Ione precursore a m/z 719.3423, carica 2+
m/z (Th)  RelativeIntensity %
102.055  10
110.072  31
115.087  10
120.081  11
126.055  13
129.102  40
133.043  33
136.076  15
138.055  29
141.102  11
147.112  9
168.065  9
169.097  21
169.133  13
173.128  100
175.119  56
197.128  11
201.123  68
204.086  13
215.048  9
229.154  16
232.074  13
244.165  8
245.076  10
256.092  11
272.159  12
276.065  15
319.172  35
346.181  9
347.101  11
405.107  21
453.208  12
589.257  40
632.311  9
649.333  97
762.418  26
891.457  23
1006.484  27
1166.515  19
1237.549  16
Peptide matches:
- SLAC(cam)DELPVYDR (confidence 0.99)
Modifications: carbamidomethylation on C4 | Chemical formula: C61H96N16O22S | Calculated monoisotopic mass: 1436.6606 Da | Protein: Secreted frizzled-related protein 4 (SFRP4, Q6FHJ7) | Organism: Homo sapiens | Observed mass: 1436.670 Da | Order taken from the database: S1-L2, P8-V9, Y10-D11
Interpreted peaks: {"102.055": "immonium E", "133.043": "immonium C(cam)", "136.076": "immonium Y", "169.133": "internal PV-CO", "173.128": "a2", "175.119": "y1", "197.128": "internal PV", "201.123": "b2", "232.074": "internal AC(cam)", "244.165": "a3", "245.076": "internal DE", "272.159": "b3", "276.065": "internal C(cam)D", "347.101": "internal AC(cam)D", "405.107": "internal C(cam)DE", "453.208": "y3", "632.311": "y5-NH3", "649.333": "y5", "762.418": "y6", "891.457": "y7", "1006.484": "y8", "1166.515": "y9", "1237.549": "y10"}

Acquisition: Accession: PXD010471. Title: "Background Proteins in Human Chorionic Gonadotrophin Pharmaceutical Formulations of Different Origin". The specimen is from Homo sapiens. The digest was prepared with trypsin. Mass spectrometer Q Exactive, fragmentation HCD.